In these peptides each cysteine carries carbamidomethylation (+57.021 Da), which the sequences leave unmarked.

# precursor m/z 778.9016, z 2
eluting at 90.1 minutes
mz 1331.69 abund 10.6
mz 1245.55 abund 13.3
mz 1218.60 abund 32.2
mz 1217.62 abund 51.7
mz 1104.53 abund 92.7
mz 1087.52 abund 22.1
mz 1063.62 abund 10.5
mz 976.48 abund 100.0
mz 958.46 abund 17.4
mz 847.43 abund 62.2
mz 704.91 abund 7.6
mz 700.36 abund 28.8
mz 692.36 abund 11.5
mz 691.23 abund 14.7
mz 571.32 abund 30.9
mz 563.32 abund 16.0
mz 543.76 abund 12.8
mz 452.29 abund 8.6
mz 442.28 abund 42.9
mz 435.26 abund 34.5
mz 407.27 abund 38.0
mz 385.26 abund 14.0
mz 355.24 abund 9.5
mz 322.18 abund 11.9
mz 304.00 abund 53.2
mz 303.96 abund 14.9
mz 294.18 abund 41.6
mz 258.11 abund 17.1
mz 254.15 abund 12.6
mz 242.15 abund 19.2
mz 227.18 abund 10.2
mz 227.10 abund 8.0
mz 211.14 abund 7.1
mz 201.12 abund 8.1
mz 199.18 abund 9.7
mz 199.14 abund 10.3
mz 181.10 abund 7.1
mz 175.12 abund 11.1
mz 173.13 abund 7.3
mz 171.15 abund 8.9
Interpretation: EPILQEFEEGPLR (0.99)
Mods: none; Molecular formula: C70H109N17O23; Calculated mass: 1555.7882 Da; Precursor error: +0.3 ppm; Matched intensity: 68%; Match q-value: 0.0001; Protein match: Inositol polyphosphate 5-phosphatase K isoform X1 (inpp5kb, A0A8M2B261); Taxon: Danio rerio; Measured neutral mass: 1555.789 Da; Residues the ladder does not order: E1-P2, P11-L12
Interpreted peaks: {"175.12": "y1", "385.26": "y3", "442.28": "y4", "571.32": "y5", "700.36": "y6", "847.43": "y7", "976.48": "y8", "1104.53": "y9", "1217.62": "y10", "227.10": "b2", "958.46": "y8-18", "1087.52": "y9-17", "543.76": "y9-18^2", "322.18": "b3-18", "435.26": "b4-18", "563.32": "b5-18", "692.36": "b6-18", "199.18": "int(IL-28)", "211.14": "int(PI)", "227.18": "int(IL)", "242.15": "int(LQ)", "258.11": "int(QE)", "452.29": "int(PILQ)"}

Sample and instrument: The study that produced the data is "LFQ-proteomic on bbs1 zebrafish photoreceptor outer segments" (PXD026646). Sampled organism(s): Danio rerio. Outer segments isolated from dissected retinae, sucrose gradient enrichment, iST kit digestion (trypsin), iRT spike-in; nanoLC C18 (M-Class) on Q Exactive HF-X, DDA top20 HCD, label-free quantification. Recorded for this sample: material: photoreceptor outer segments (retina); genotype: bbs1 knockout; time: adult, 5 months; extract: sucrose gradient enriched outer segments. Digest: trypsin. Fragmentation technique: HCD.